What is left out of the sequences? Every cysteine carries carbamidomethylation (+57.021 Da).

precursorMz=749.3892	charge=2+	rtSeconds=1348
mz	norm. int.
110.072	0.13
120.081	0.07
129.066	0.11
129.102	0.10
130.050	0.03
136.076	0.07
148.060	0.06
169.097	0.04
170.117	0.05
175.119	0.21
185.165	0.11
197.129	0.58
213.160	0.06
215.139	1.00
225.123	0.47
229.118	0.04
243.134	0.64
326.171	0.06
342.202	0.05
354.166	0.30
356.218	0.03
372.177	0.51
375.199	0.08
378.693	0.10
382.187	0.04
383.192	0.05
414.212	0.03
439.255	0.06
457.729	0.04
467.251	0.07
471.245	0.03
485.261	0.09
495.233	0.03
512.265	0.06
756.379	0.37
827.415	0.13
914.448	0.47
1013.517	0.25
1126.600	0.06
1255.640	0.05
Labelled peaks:
y_1 175.119
y_3 375.199
y_6 756.379
y_6^2 378.693
y_7 827.415
y_7^2 414.212
y_8 914.448
y_8^2 457.729
y_9 1013.517
y_10 1126.600
y_11 1255.640
b_2 243.134
b_3 372.177
b_4 485.261
y_4-NH3 495.233
b_2-H2O 225.123
b_3-H2O 354.166
b_4-H2O 467.251
a_2 215.139
int(AP) 169.097
int(IV-CO) 185.165
int(IV) 213.160
int(EIV) 342.202
int(IEI) 356.218
int(PFH) 382.187
imm(H) 110.072
imm(F) 120.081
Interpretation: EIEIVSAPFHAER 0.99
Monoisotopic mass: 1496.7623 Da | Precursor error: +1.0 ppm | Explained intensity: 81% | Cleavages seen: 8 of 12 | From protein: Ribonuclease E (rne, A0AAW4AYI7) | Protein positions: 992-1004 | Order not shown by the fragments: E1-I2, P8-H10, A11-E12

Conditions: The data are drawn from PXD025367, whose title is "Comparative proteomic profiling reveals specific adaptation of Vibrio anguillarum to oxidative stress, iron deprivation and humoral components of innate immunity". The sample material stems from Vibrio anguillarum. The peptides come from proteins digested with trypsin. Spectra were recorded on Q Exactive using HCD fragmentation.